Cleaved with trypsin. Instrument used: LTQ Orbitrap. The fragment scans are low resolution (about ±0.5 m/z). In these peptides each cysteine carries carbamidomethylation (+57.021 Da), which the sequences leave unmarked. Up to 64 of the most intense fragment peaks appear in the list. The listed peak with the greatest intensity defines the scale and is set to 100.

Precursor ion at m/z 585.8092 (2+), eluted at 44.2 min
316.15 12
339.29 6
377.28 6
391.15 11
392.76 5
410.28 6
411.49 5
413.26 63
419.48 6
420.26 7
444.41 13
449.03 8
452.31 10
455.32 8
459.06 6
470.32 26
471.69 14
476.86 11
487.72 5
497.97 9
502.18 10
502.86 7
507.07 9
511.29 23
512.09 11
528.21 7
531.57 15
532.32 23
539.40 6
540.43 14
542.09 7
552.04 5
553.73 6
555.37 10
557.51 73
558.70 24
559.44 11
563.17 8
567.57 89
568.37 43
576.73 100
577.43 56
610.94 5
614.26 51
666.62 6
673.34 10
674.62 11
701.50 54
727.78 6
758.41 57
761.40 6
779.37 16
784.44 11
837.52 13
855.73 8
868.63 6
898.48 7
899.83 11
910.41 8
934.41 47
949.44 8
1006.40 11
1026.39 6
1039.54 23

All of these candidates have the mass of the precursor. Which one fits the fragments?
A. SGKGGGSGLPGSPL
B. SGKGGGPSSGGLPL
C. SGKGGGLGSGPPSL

SGKGGGLGSGPPSL (C). Matched b and y fragment ions: 13 for A, 8 for B and 16 for C.

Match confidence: secure
Marked peaks: prec-18^2+ (576.73) | y6 or b7 (557.51) | y4 (413.26) | b10 (758.41) | b9 (701.50) | y7 (614.26) | b12-18 (934.41) | y5 (470.32) | b13 (1039.54) | b6 (444.41) | b11-18 (837.52) | y3 (316.15) | y9 (784.44) | b12^2+ (476.86) | y5-18 (452.31) | y11 (898.48)